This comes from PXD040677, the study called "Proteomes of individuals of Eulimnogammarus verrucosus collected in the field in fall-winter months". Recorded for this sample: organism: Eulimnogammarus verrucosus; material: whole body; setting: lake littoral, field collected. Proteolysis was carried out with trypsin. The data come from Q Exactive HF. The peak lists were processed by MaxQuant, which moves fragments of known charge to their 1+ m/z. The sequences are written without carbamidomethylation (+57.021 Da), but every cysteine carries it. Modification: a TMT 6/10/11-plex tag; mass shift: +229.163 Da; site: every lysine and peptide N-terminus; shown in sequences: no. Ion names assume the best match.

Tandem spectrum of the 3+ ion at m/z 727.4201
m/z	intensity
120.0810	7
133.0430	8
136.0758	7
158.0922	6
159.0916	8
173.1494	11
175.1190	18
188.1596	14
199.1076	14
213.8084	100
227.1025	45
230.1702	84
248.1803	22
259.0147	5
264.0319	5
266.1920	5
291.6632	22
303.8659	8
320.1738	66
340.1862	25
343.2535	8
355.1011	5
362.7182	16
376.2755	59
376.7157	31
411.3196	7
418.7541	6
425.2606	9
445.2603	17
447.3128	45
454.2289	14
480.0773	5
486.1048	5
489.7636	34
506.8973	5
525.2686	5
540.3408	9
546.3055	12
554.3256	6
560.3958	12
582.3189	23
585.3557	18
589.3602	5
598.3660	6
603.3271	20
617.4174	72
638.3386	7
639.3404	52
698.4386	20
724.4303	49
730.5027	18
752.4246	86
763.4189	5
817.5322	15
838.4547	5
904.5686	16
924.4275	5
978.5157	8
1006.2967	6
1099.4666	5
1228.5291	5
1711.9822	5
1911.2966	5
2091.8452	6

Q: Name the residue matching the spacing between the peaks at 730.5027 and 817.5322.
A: The spacing of 87.0295 matches serine (S), whose residue mass is 87.0320.

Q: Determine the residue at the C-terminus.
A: Lysine, written K.

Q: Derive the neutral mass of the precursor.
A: The value is 2179.238 Da, the product of (m/z − 1.00728) and 3.

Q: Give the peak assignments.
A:
| m/z | ion |
|---|---|
| 199.1076 | int. PE-CO |
| 227.1025 | int. PE |
| 230.1702 | cleaved tag |
| 291.6632 | b3²⁺ |
| 320.1738 | b4²⁺ |
| 340.1862 | int. LPE |
| 376.2755 | y1 |
| 376.7157 | b5²⁺ |
| 445.2603 | b2 |
| 447.3128 | y2 |
| 454.2289 | int. PELN |
| 489.7636 | b7²⁺ |
| 525.2686 | int. PELNA |
| 546.3055 | b8²⁺ |
| 554.3256 | a3 |
| 560.3958 | y3 |
| 582.3189 | b3 |
| 603.3271 | b9²⁺ |
| 617.4174 | y4 |
| 639.3404 | b4 |
| 724.4303 | a5 |
| 730.5027 | y5 |
| 752.4246 | b5 |
| 817.5322 | y6 |
| 904.5686 | y7 |
| 978.5157 | b7 |

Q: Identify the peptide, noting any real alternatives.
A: TNHGLPELNASSIGLAK
Assignment confidence: almost certain

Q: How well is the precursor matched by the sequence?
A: That is an error of +0.8 ppm, since the calculated m/z is 727.4195.

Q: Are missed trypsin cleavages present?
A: No missed sites.

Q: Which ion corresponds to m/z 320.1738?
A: m/z 320.1738, ion b4²⁺, the first 4 residues (TNHG), charge 2+.

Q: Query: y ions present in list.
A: y1, y2, y3, y4, y5, y6 and y7.